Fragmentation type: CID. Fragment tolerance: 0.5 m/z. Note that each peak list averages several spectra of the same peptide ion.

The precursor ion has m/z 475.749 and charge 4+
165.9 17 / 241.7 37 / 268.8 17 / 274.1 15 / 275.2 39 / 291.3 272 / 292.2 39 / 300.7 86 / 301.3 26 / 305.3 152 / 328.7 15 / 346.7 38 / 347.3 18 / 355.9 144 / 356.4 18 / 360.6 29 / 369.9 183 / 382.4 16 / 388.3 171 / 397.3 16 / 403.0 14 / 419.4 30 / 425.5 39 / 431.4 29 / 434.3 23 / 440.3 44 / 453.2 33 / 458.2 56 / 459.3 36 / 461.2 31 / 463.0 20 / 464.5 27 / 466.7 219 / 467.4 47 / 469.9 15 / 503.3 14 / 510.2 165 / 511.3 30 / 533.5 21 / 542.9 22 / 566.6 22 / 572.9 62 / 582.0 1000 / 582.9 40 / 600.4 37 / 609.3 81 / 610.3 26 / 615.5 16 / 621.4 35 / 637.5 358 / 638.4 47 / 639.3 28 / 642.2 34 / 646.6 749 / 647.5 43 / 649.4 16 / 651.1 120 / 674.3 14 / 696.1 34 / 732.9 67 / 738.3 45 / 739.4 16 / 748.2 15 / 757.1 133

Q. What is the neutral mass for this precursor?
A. 1898.967 Da = 4 × (m/z − 1.00728).

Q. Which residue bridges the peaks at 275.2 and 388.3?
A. Gap 113.1: leucine or isoleucine (L/I), residue mass 113.1.

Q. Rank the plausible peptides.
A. VHC[Carbamidomethyl]LVEPIHGSAPDIAGK - 99%

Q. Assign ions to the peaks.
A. {"582.0": "y12^2", "646.6": "y13^2", "637.5": "y13-H2O^2", "466.7": "b13^3", "369.9": "b6^2", "388.3": "y4", "510.2": "b4", "305.3": "b5^2", "355.9": "y11^3", "757.1": "b14^2", "651.1": "b12^2", "300.7": "y6^2", "609.3": "b5", "738.3": "b6", "275.2": "y3", "600.4": "y6", "511.3": "b4+i", "610.3": "b5+i", "533.5": "y11^2", "739.4": "b6+i"}

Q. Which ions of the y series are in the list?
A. y3, y4, y6, y11, y12 and y13.

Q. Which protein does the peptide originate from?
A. 3-isopropylmalate dehydrogenase (leu1, P18869), residues 281 to 298.

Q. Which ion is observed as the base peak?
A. The m/z 582.0 peak is y12^2, meaning the last 12 residues (PIHGSAPDIAGK), charge 2+.

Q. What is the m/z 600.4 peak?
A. m/z 600.4 is labelled y6, which refers to the last 6 residues (PDIAGK), charge 1+.